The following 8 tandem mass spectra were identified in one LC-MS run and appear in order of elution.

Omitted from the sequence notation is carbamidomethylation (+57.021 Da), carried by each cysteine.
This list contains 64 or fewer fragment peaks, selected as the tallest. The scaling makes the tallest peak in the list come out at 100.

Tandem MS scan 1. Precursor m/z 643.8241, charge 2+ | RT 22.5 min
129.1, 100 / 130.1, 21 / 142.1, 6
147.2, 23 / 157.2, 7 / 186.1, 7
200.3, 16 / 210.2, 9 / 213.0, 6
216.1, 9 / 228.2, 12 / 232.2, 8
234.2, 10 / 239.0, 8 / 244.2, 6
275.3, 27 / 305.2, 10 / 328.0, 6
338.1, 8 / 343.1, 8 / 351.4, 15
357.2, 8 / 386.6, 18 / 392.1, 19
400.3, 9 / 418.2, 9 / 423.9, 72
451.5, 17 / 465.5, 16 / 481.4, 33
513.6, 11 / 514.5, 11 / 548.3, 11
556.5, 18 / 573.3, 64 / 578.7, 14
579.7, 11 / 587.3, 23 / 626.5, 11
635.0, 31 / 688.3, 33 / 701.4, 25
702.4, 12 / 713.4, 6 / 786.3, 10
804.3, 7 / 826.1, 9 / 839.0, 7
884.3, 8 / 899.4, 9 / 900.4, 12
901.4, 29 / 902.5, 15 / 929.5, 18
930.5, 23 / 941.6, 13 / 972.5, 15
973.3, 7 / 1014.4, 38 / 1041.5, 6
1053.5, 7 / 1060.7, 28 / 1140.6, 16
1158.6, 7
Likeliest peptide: KVSAGMASYSASK 0.99
Fragment annotation:
129.1, 100 y1-H2O / 130.1, 21 ? / 142.1, 6 ?
147.2, 23 y1 / 157.2, 7 ? / 186.1, 7 ?
200.3, 16 a2 / 210.2, 9 b2-H2O / 213.0, 6 ?
216.1, 9 ? / 228.2, 12 b2 / 232.2, 8 ?
234.2, 10 y2 / 239.0, 8 ? / 244.2, 6 ?
275.3, 27 ? / 305.2, 10 y3 / 328.0, 6 ?
338.1, 8 ? / 343.1, 8 ? / 351.4, 15 ?
357.2, 8 y7^2 / 386.6, 18 ? / 392.1, 19 y4
400.3, 9 ? / 418.2, 9 ? / 423.9, 72 ?
451.5, 17 y9^2 / 465.5, 16 ? / 481.4, 33 ?
513.6, 11 ? / 514.5, 11 ? / 548.3, 11 ?
556.5, 18 ? / 573.3, 64 ? / 578.7, 14 ?
579.7, 11 ? / 587.3, 23 ? / 626.5, 11 ?
635.0, 31 prec-H2O^2 / 688.3, 33 ? / 701.4, 25 ?
702.4, 12 ? / 713.4, 6 y7 / 786.3, 10 ?
804.3, 7 ? / 826.1, 9 ? / 839.0, 7 ?
884.3, 8 ? / 899.4, 9 ? / 900.4, 12 ?
901.4, 29 y9 / 902.5, 15 y9 isotope / 929.5, 18 ?
930.5, 23 ? / 941.6, 13 ? / 972.5, 15 y10
973.3, 7 ? / 1014.4, 38 ? / 1041.5, 6 y11-H2O
1053.5, 7 b11 / 1060.7, 28 ? / 1140.6, 16 b12
1158.6, 7 y12

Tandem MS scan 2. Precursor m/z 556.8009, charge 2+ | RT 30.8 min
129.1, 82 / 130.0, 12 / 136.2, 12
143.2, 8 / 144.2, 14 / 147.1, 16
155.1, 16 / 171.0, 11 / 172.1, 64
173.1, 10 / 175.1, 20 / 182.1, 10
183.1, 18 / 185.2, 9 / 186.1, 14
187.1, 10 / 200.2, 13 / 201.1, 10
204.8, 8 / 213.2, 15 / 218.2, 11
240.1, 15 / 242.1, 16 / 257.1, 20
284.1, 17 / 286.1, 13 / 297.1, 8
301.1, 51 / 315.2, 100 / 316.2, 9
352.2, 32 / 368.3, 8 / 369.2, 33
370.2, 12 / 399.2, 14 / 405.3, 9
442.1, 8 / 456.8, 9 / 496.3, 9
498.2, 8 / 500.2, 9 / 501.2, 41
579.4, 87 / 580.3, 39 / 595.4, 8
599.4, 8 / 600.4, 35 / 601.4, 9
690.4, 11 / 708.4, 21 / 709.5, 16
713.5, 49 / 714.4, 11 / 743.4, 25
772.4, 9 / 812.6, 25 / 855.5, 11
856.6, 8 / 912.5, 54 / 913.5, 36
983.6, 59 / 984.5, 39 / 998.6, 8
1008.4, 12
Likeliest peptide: LADVNVPGAEK 0.90
Fragment annotation:
129.1, 82 y1-H2O / 130.0, 12 ? / 136.2, 12 ?
143.2, 8 ? / 144.2, 14 ? / 147.1, 16 y1
155.1, 16 ? / 171.0, 11 ? / 172.1, 64 ?
173.1, 10 ? / 175.1, 20 ? / 182.1, 10 ?
183.1, 18 ? / 185.2, 9 b2 / 186.1, 14 ?
187.1, 10 ? / 200.2, 13 ? / 201.1, 10 ?
204.8, 8 ? / 213.2, 15 ? / 218.2, 11 ?
240.1, 15 ? / 242.1, 16 ? / 257.1, 20 ?
284.1, 17 ? / 286.1, 13 ? / 297.1, 8 ?
301.1, 51 y6^2 / 315.2, 100 ? / 316.2, 9 ?
352.2, 32 ? / 368.3, 8 ? / 369.2, 33 ?
370.2, 12 ? / 399.2, 14 b4 / 405.3, 9 ?
442.1, 8 ? / 456.8, 9 ? / 496.3, 9 b5-NH3
498.2, 8 ? / 500.2, 9 y10^2 / 501.2, 41 y5
579.4, 87 ? / 580.3, 39 ? / 595.4, 8 b6-NH3
599.4, 8 ? / 600.4, 35 y6 / 601.4, 9 y6 isotope
690.4, 11 ? / 708.4, 21 ? / 709.5, 16 ?
713.5, 49 ? / 714.4, 11 ? / 743.4, 25 ?
772.4, 9 ? / 812.6, 25 ? / 855.5, 11 ?
856.6, 8 ? / 912.5, 54 ? / 913.5, 36 ?
983.6, 59 ? / 984.5, 39 ? / 998.6, 8 ?
1008.4, 12 ?

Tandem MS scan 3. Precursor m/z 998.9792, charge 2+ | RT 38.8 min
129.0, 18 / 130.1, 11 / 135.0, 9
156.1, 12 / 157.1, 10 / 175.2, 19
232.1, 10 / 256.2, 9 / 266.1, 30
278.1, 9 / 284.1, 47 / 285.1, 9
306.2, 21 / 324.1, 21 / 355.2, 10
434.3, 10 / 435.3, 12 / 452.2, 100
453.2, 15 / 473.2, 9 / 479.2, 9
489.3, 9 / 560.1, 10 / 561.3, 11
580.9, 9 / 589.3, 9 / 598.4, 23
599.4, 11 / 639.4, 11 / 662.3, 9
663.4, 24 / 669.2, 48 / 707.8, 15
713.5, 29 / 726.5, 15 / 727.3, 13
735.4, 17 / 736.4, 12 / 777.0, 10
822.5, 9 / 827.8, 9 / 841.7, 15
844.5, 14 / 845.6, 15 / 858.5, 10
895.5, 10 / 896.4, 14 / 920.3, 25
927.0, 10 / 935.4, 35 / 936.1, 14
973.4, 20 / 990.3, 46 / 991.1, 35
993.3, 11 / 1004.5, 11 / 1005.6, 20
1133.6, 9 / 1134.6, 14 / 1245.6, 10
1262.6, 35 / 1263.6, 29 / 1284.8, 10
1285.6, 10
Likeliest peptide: RVLNDDGAYEEPWPAHK 0.99
Fragment annotation:
129.0, 18 a1 or y1-H2O / 130.1, 11 ? / 135.0, 9 ?
156.1, 12 ? / 157.1, 10 ? / 175.2, 19 ?
232.1, 10 ? / 256.2, 9 b2 / 266.1, 30 ?
278.1, 9 ? / 284.1, 47 y2 / 285.1, 9 ?
306.2, 21 ? / 324.1, 21 ? / 355.2, 10 y3
434.3, 10 y4-H2O / 435.3, 12 y4-NH3 / 452.2, 100 y4
453.2, 15 y4 isotope / 473.2, 9 ? / 479.2, 9 ?
489.3, 9 ? / 560.1, 10 ? / 561.3, 11 ?
580.9, 9 ? / 589.3, 9 ? / 598.4, 23 b5
599.4, 11 b5 isotope / 639.4, 11 ? / 662.3, 9 ?
663.4, 24 ? / 669.2, 48 ? / 707.8, 15 ?
713.5, 29 b6 / 726.5, 15 ? / 727.3, 13 ?
735.4, 17 y6 / 736.4, 12 ? / 777.0, 10 ?
822.5, 9 ? / 827.8, 9 ? / 841.7, 15 ?
844.5, 14 ? / 845.6, 15 ? / 858.5, 10 ?
895.5, 10 ? / 896.4, 14 ? / 920.3, 25 ?
927.0, 10 ? / 935.4, 35 ? / 936.1, 14 ?
973.4, 20 ? / 990.3, 46 prec-H2O^2 / 991.1, 35 ?
993.3, 11 y8 / 1004.5, 11 b9 / 1005.6, 20 ?
1133.6, 9 b10 / 1134.6, 14 ? / 1245.6, 10 b11-NH3
1262.6, 35 b11 / 1263.6, 29 b11 isotope / 1284.8, 10 y11
1285.6, 10 ?

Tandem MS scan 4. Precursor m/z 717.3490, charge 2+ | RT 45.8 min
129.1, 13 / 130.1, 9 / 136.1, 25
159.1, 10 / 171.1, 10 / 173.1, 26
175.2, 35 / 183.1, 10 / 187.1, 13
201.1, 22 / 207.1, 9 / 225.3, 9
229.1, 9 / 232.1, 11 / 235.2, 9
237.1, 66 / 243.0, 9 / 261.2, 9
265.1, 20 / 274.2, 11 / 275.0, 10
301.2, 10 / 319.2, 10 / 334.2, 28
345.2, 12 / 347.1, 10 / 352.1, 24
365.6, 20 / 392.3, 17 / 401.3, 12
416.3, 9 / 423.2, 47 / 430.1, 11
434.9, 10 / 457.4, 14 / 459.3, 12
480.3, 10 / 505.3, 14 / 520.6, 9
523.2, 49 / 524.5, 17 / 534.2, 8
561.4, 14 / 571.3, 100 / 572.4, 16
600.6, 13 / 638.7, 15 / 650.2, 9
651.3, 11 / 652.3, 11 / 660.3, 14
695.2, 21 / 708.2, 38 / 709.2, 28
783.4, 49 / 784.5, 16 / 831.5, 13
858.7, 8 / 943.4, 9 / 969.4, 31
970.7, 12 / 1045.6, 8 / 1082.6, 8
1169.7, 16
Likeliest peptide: TYSIGEPDPEVAR 0.99
Fragment annotation:
129.1, 13 ? / 130.1, 9 ? / 136.1, 25 Imm-Y
159.1, 10 ? / 171.1, 10 ? / 173.1, 26 ?
175.2, 35 y1 / 183.1, 10 ? / 187.1, 13 ?
201.1, 22 ? / 207.1, 9 ? / 225.3, 9 ?
229.1, 9 y2-NH3 / 232.1, 11 ? / 235.2, 9 ?
237.1, 66 a2 / 243.0, 9 ? / 261.2, 9 ?
265.1, 20 b2 / 274.2, 11 ? / 275.0, 10 ?
301.2, 10 ? / 319.2, 10 ? / 334.2, 28 b3-H2O
345.2, 12 y3 / 347.1, 10 ? / 352.1, 24 b3
365.6, 20 ? / 392.3, 17 y7^2 / 401.3, 12 ?
416.3, 9 ? / 423.2, 47 ? / 430.1, 11 ?
434.9, 10 ? / 457.4, 14 ? / 459.3, 12 ?
480.3, 10 ? / 505.3, 14 ? / 520.6, 9 ?
523.2, 49 ? / 524.5, 17 ? / 534.2, 8 ?
561.4, 14 ? / 571.3, 100 y5 / 572.4, 16 y5 isotope
600.6, 13 ? / 638.7, 15 ? / 650.2, 9 ?
651.3, 11 b6 / 652.3, 11 ? / 660.3, 14 ?
695.2, 21 ? / 708.2, 38 prec-H2O^2 / 709.2, 28 ?
783.4, 49 y7 / 784.5, 16 y7 isotope / 831.5, 13 ?
858.7, 8 ? / 943.4, 9 ? / 969.4, 31 y9
970.7, 12 ? / 1045.6, 8 ? / 1082.6, 8 y10
1169.7, 16 y11

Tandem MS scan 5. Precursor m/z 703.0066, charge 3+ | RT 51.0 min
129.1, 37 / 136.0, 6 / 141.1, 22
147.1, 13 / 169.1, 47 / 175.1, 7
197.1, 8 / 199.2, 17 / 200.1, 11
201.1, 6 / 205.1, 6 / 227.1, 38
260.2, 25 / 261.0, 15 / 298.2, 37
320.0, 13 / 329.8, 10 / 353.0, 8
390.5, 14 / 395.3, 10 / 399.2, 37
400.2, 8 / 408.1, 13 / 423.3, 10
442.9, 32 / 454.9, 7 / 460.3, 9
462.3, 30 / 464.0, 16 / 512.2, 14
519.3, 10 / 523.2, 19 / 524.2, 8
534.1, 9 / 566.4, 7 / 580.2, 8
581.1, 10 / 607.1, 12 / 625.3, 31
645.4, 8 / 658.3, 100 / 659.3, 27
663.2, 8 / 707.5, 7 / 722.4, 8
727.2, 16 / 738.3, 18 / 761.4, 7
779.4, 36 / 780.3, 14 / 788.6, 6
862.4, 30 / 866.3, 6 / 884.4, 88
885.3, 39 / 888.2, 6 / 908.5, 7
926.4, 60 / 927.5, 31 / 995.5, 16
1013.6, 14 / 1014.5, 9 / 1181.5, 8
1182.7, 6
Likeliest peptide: KAPYFDGM[Oxidation]PAEPEPVSDIK 0.99
Fragment annotation:
129.1, 37 y1-H2O / 136.0, 6 Imm-Y / 141.1, 22 ?
147.1, 13 y1 / 169.1, 47 ? / 175.1, 7 ?
197.1, 8 ? / 199.2, 17 ? / 200.1, 11 ?
201.1, 6 ? / 205.1, 6 ? / 227.1, 38 ?
260.2, 25 y2 / 261.0, 15 ? / 298.2, 37 ?
320.0, 13 ? / 329.8, 10 y6^2 / 353.0, 8 ?
390.5, 14 b7^2 / 395.3, 10 ? / 399.2, 37 ?
400.2, 8 ? / 408.1, 13 ? / 423.3, 10 ?
442.9, 32 y8^2 / 454.9, 7 ? / 460.3, 9 b4
462.3, 30 y4 / 464.0, 16 b8^2 / 512.2, 14 b9^2
519.3, 10 ? / 523.2, 19 ? / 524.2, 8 ?
534.1, 9 ? / 566.4, 7 ? / 580.2, 8 ?
581.1, 10 ? / 607.1, 12 ? / 625.3, 31 ?
645.4, 8 ? / 658.3, 100 y6 / 659.3, 27 y6 isotope
663.2, 8 ? / 707.5, 7 ? / 722.4, 8 b6
727.2, 16 ? / 738.3, 18 ? / 761.4, 7 b7-H2O
779.4, 36 b7 / 780.3, 14 b7 isotope / 788.6, 6 ?
862.4, 30 ? / 866.3, 6 ? / 884.4, 88 y8
885.3, 39 y8 isotope / 888.2, 6 ? / 908.5, 7 b8-H2O
926.4, 60 b8 / 927.5, 31 b8 isotope / 995.5, 16 y9-H2O
1013.6, 14 y9 / 1014.5, 9 y9 isotope / 1181.5, 8 y11
1182.7, 6 y11 isotope

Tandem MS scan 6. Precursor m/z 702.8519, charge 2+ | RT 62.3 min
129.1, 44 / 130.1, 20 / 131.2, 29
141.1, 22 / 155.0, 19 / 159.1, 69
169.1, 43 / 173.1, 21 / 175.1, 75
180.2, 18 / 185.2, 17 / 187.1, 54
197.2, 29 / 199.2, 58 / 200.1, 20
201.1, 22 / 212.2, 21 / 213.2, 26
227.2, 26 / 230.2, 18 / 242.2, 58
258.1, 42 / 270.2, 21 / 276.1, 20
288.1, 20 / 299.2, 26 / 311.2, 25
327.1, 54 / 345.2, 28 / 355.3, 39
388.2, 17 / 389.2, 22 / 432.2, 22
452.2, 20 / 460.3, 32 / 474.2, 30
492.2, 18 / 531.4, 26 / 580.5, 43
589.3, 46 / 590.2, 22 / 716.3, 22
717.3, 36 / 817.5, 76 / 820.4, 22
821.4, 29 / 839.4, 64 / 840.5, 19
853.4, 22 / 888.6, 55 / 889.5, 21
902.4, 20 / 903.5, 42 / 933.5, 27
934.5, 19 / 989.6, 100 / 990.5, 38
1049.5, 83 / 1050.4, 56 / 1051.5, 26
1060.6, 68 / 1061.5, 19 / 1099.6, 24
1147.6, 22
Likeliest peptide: ADASATADIEALTR 0.99
Fragment annotation:
129.1, 44 ? / 130.1, 20 ? / 131.2, 29 ?
141.1, 22 ? / 155.0, 19 ? / 159.1, 69 a2
169.1, 43 b2-H2O / 173.1, 21 ? / 175.1, 75 y1
180.2, 18 ? / 185.2, 17 ? / 187.1, 54 b2
197.2, 29 ? / 199.2, 58 ? / 200.1, 20 ?
201.1, 22 ? / 212.2, 21 ? / 213.2, 26 ?
227.2, 26 ? / 230.2, 18 a3 / 242.2, 58 ?
258.1, 42 b3 / 270.2, 21 ? / 276.1, 20 y2
288.1, 20 ? / 299.2, 26 ? / 311.2, 25 ?
327.1, 54 b4-H2O / 345.2, 28 b4 / 355.3, 39 ?
388.2, 17 a5 / 389.2, 22 y3 / 432.2, 22 ?
452.2, 20 ? / 460.3, 32 y4 / 474.2, 30 ?
492.2, 18 ? / 531.4, 26 ? / 580.5, 43 ?
589.3, 46 y5 / 590.2, 22 y5 isotope / 716.3, 22 ?
717.3, 36 ? / 817.5, 76 y7 / 820.4, 22 ?
821.4, 29 ? / 839.4, 64 ? / 840.5, 19 ?
853.4, 22 ? / 888.6, 55 y8 / 889.5, 21 y8 isotope
902.4, 20 ? / 903.5, 42 ? / 933.5, 27 ?
934.5, 19 ? / 989.6, 100 y9 / 990.5, 38 y9 isotope
1049.5, 83 ? / 1050.4, 56 ? / 1051.5, 26 ?
1060.6, 68 y10 / 1061.5, 19 y10 isotope / 1099.6, 24 ?
1147.6, 22 y11

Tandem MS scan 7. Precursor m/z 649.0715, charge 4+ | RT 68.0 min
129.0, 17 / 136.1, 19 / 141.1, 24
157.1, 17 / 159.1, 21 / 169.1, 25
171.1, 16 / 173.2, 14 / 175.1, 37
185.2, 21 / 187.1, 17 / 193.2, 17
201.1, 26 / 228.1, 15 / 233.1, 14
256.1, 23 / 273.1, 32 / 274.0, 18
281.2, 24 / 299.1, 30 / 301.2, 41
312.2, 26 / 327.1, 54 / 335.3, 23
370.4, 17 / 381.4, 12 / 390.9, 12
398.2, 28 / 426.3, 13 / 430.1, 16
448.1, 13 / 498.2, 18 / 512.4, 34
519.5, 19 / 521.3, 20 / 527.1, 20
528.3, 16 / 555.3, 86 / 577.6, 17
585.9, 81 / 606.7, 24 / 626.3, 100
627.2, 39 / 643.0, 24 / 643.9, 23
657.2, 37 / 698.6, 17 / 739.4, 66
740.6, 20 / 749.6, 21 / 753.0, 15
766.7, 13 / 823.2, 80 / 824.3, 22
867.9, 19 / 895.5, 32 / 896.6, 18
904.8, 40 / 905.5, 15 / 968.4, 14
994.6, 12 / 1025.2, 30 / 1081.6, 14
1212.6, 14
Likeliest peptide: EGSAVTPATFEHDGLSVGVLAGGEHR 0.99
Fragment annotation:
129.0, 17 ? / 136.1, 19 ? / 141.1, 24 ?
157.1, 17 ? / 159.1, 21 a2 / 169.1, 25 b2-H2O
171.1, 16 ? / 173.2, 14 ? / 175.1, 37 y1
185.2, 21 ? / 187.1, 17 b2 / 193.2, 17 ?
201.1, 26 ? / 228.1, 15 ? / 233.1, 14 ?
256.1, 23 b3-H2O / 273.1, 32 ? / 274.0, 18 ?
281.2, 24 ? / 299.1, 30 ? / 301.2, 41 ?
312.2, 26 y2 / 327.1, 54 b4-H2O / 335.3, 23 ?
370.4, 17 y7^2 / 381.4, 12 ? / 390.9, 12 ?
398.2, 28 ? / 426.3, 13 b5-H2O / 430.1, 16 ?
448.1, 13 ? / 498.2, 18 y4 / 512.4, 34 ?
519.5, 19 ? / 521.3, 20 ? / 527.1, 20 ?
528.3, 16 ? / 555.3, 86 y5 / 577.6, 17 ?
585.9, 81 ? / 606.7, 24 ? / 626.3, 100 y6
627.2, 39 y6 isotope / 643.0, 24 ? / 643.9, 23 ?
657.2, 37 ? / 698.6, 17 ? / 739.4, 66 y7
740.6, 20 y7 isotope / 749.6, 21 ? / 753.0, 15 ?
766.7, 13 ? / 823.2, 80 ? / 824.3, 22 ?
867.9, 19 ? / 895.5, 32 y9 / 896.6, 18 y9 isotope
904.8, 40 ? / 905.5, 15 ? / 968.4, 14 ?
994.6, 12 y10 / 1025.2, 30 y20^2 / 1081.6, 14 y11
1212.6, 14 ?

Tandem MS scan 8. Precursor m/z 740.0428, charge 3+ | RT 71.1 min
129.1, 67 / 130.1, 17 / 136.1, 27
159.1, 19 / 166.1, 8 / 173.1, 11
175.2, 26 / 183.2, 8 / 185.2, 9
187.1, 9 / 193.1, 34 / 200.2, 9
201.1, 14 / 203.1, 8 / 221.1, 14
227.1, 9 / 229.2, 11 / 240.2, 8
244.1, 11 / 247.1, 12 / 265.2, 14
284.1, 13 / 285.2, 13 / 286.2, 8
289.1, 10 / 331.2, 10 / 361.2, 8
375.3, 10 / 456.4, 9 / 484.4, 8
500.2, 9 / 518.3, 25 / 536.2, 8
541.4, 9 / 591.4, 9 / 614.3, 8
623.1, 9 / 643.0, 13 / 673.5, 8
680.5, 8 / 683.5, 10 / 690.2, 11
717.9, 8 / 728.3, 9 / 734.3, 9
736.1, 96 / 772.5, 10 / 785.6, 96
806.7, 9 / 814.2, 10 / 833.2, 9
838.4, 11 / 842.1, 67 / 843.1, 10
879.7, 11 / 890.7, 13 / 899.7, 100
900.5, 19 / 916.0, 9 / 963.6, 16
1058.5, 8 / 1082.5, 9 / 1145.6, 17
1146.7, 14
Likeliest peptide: EYKDIVGQFSYVVETERR 0.99
Fragment annotation:
129.1, 67 ? / 130.1, 17 ? / 136.1, 27 Imm-Y
159.1, 19 ? / 166.1, 8 y2^2 / 173.1, 11 ?
175.2, 26 y1 / 183.2, 8 ? / 185.2, 9 ?
187.1, 9 ? / 193.1, 34 ? / 200.2, 9 ?
201.1, 14 ? / 203.1, 8 ? / 221.1, 14 ?
227.1, 9 ? / 229.2, 11 ? / 240.2, 8 ?
244.1, 11 ? / 247.1, 12 ? / 265.2, 14 a2
284.1, 13 ? / 285.2, 13 ? / 286.2, 8 ?
289.1, 10 ? / 331.2, 10 y2 / 361.2, 8 ?
375.3, 10 ? / 456.4, 9 ? / 484.4, 8 ?
500.2, 9 ? / 518.3, 25 ? / 536.2, 8 b4
541.4, 9 ? / 591.4, 9 ? / 614.3, 8 ?
623.1, 9 ? / 643.0, 13 ? / 673.5, 8 ?
680.5, 8 ? / 683.5, 10 ? / 690.2, 11 ?
717.9, 8 ? / 728.3, 9 ? / 734.3, 9 prec-H2O^3
736.1, 96 y12^2 / 772.5, 10 ? / 785.6, 96 y13^2
806.7, 9 ? / 814.2, 10 ? / 833.2, 9 ?
838.4, 11 ? / 842.1, 67 y14^2 / 843.1, 10 ?
879.7, 11 ? / 890.7, 13 ? / 899.7, 100 y15^2
900.5, 19 ? / 916.0, 9 ? / 963.6, 16 y16^2
1058.5, 8 ? / 1082.5, 9 ? / 1145.6, 17 ?
1146.7, 14 ?

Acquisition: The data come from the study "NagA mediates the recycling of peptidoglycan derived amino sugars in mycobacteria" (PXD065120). Organism: Mycolicibacterium smegmatis. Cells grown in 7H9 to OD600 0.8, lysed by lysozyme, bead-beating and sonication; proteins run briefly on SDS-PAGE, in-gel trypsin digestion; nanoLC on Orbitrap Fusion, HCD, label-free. Sample conditions: material: whole cells; medium: Middlebrook 7H9; time: mid-exponential phase (OD600 0.8); genotype: nagA deletion mutant. Protease used: trypsin. The instrument used was Orbitrap Fusion. MS2 resolution: low (0.5 m/z tolerance).